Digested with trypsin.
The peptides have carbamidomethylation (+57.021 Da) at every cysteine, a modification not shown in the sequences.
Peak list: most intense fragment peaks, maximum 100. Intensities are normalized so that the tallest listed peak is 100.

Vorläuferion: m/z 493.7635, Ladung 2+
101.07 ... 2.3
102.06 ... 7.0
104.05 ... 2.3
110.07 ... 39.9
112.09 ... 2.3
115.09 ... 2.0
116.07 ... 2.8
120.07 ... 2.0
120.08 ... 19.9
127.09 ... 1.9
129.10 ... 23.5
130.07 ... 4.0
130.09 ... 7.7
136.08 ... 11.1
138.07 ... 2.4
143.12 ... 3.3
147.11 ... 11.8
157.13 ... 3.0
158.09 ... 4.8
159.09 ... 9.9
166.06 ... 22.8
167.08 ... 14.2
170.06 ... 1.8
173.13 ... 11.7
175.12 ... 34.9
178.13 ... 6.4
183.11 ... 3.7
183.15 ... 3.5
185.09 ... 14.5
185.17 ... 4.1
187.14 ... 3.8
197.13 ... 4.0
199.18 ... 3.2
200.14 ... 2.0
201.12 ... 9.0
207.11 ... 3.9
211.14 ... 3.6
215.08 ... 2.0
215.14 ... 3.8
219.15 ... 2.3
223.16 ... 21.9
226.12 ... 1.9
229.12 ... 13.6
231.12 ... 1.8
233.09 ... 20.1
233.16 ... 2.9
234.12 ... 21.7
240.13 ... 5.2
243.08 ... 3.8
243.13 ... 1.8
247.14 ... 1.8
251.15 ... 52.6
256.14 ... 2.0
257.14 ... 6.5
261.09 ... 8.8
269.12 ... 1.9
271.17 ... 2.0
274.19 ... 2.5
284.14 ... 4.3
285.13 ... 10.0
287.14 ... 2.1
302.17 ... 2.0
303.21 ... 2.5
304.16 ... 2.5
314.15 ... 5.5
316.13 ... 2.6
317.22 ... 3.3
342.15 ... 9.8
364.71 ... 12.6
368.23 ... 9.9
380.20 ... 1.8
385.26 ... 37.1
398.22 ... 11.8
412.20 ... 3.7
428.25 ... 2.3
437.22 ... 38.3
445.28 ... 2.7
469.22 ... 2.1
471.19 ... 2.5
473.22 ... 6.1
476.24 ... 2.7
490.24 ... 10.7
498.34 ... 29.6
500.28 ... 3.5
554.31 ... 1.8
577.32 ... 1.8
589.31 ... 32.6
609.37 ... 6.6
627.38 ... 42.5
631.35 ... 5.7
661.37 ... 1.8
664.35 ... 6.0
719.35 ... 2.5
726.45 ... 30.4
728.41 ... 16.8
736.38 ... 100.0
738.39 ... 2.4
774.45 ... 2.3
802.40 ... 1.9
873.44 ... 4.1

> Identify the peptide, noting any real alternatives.
1. LHFVWER | 99%

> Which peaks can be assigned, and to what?
ion	m/z
immonium E	102.06
immonium H	110.07
immonium R-NH3	112.09
immonium F	120.08
y(1)-NH3	158.09
immonium W	159.09
y(1)	175.12
internal FV-CO	219.15
a(2)	223.16
internal FV	247.14
b(2)	251.15
internal HF-CO	257.14
internal HF	285.13
y(2)-NH3	287.14
y(2)	304.16
internal WE	316.13
b(3)-H2O	380.20
b(3)	398.22
y(6)^2	437.22
y(3)-NH3	473.22
y(3)	490.24
y(4)	589.31
y(5)-NH3	719.35
y(5)	736.38
y(6)	873.44